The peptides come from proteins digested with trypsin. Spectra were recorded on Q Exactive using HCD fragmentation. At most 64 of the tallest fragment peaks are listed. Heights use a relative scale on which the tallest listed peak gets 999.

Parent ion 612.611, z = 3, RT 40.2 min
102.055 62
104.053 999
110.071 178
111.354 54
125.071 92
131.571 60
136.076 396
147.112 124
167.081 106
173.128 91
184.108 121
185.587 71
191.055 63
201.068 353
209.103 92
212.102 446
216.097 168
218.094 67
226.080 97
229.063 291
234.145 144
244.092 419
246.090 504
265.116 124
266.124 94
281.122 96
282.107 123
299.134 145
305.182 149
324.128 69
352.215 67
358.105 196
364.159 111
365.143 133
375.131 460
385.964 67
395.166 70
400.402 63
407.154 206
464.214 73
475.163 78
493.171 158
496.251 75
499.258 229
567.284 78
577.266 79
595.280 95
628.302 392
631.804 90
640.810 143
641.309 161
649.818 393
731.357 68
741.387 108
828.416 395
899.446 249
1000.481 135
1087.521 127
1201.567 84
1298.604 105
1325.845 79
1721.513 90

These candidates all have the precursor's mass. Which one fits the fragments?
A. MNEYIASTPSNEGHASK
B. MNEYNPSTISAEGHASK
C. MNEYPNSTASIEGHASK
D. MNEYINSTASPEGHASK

It is C, MNEYPNSTASIEGHASK. Number of matched b and y ions: 9 for A, 11 for B, 14 for C and 9 for D.

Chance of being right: 99%
What each peak is:
102.055: Imm-E
104.053: Imm-M
110.071: Imm-H
136.076: Imm-Y
147.112: y1
184.108: int PN-CO
209.103: int HA
212.102: int PN
216.097: int NE-CO
218.094: a2
226.080: int NE-H2O
229.063: b2-NH3
234.145: y2
244.092: int NE
246.090: b2
266.124: int GHA
281.122: int PNS-H2O
299.134: int PNS
305.182: y3
324.128: int EGH
358.105: b3-NH3
375.131: b3
395.166: int EGHA
407.154: int NEY
499.258: y5
628.302: y6
640.810: y13-H2O^2
641.309: y13-NH3^2
649.818: y13^2
731.357: y14^2
741.387: y7
828.416: y8
899.446: y9
1087.521: y11
1201.567: y12